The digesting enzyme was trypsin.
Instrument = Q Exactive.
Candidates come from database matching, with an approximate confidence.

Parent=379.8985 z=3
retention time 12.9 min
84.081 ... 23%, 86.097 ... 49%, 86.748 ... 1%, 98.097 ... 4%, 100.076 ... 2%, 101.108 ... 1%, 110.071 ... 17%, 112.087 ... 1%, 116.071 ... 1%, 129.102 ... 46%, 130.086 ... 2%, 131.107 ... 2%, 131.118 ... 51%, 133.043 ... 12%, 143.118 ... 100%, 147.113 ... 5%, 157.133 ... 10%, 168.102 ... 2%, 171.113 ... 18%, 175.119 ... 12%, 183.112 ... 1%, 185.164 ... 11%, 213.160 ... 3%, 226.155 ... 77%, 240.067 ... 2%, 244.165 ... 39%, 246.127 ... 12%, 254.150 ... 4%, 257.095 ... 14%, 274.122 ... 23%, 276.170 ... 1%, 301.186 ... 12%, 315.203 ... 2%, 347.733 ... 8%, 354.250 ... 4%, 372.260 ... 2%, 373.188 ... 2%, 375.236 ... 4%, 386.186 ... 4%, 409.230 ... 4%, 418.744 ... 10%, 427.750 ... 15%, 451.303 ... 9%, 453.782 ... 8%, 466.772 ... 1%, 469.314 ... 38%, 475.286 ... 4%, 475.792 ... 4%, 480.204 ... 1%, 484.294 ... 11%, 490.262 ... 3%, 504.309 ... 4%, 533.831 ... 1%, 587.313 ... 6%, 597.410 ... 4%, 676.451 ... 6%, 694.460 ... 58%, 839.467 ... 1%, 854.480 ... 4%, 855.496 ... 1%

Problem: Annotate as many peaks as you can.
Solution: y1+ at 147.113 | y2+ at 244.165 | y3+ at 372.260 | y4+ at 469.314 | y5+ at 597.410 | y6+ at 694.460 | y6++ at 347.733 | y7+ at 854.480 | y7++ at 427.750 | y8++ at 484.294 | y9++ at 533.831 | b2+ at 171.113 | y1-H2O+ at 129.102 | y1-NH3+ at 130.086 | y2-H2O+ at 226.155 | y3-H2O+ at 354.250 | y4-H2O+ at 451.303 | a2+ at 143.118 | internal-VL-CO at 185.164 | internal-VL at 213.160 | internal-LC[Carbamidomethyl]-CO at 246.127 | internal-LC[Carbamidomethyl] at 274.122 | internal-VLC[Carbamidomethyl] at 373.188 | internal-C[Carbamidomethyl]PK at 386.186 | imm. K-NH3 at 84.081 | imm. L/I at 86.097 | imm. K at 101.108 | imm. C(cam) at 133.043

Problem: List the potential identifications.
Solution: AVLC[Carbamidomethyl]PKPKPK
ID confidence: 0.99